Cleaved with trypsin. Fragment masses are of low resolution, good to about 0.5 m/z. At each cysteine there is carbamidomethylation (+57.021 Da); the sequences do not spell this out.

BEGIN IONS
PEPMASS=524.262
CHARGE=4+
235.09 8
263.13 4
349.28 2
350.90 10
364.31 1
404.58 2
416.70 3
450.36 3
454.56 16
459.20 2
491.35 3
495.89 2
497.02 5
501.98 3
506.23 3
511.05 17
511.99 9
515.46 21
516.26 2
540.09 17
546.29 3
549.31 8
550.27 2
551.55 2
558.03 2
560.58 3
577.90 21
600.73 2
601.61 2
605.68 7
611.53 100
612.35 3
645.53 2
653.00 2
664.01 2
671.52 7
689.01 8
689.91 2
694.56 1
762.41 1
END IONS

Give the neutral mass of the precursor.
In daltons, 2093.019, from (m/z − 1.00728) × 4.

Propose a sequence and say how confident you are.
  DFTLEQLREFDGKGPEGR: confident

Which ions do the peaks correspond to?
515.46 (y5), 350.90 (y7^2), 416.70 (y11^3), 454.56 (y12^3), 540.09 (y14^3), 577.90 (y15^3), 611.53 (y16^3), 263.13 (b2), 689.01 (b11-H2O^2), 235.09 (a2), 516.26 (y5 M+1)

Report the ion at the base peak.
Identity of m/z 611.53: y16^3 - the last 16 residues (TLEQLREFDGKGPEGR), charge 3+.